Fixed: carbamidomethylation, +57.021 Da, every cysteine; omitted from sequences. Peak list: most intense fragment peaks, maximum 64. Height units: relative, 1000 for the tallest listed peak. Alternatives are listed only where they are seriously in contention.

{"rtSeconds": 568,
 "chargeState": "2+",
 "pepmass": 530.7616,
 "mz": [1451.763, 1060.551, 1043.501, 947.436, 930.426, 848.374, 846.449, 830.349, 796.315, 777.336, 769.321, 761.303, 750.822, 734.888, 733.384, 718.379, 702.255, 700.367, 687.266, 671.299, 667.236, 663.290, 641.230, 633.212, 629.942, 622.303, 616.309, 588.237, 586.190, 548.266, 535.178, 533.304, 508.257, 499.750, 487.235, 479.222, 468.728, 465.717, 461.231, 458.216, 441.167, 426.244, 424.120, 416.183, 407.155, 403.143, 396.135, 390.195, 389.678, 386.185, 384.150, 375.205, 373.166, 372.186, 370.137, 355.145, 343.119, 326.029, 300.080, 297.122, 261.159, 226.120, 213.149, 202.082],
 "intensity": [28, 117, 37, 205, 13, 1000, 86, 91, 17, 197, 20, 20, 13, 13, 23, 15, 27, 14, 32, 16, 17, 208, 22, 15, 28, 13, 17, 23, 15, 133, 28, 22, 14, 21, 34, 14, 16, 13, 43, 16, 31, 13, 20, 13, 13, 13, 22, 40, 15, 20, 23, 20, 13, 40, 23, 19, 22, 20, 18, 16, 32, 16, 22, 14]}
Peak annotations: 261.159 y2, 372.186 y3-H2O, 373.166 y3-NH3, 390.195 y3, 403.143 int DSAE, 416.183 y8-NH3 2+, 461.231 y4, 465.717 y9-NH3 2+, 548.266 y5, 663.290 y6, 777.336 y7, 830.349 y8-H2O, 848.374 y8, 930.426 y9-NH3, 947.436 y9
Leading candidate: LVANDSAENK [probable]
Modified residues: none
Elemental formula: C43H73N13O18
Theoretical neutral mass: 1059.5197 Da
Bond coverage: 8 of 9
Protein: Chemotaxis protein MotB (SAMN05444388_11065, A0A1M5SNU0)
Location: 238-247
Organism: Flavobacterium johnsoniae
Cleavage: one end was not made by the enzyme
Order not shown by the fragments: N9-K10

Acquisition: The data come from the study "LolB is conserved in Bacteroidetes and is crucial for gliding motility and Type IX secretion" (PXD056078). The biological source of the sample is Flavobacterium johnsoniae. The enzyme used for digestion was trypsin. MS used: timsTOF Pro.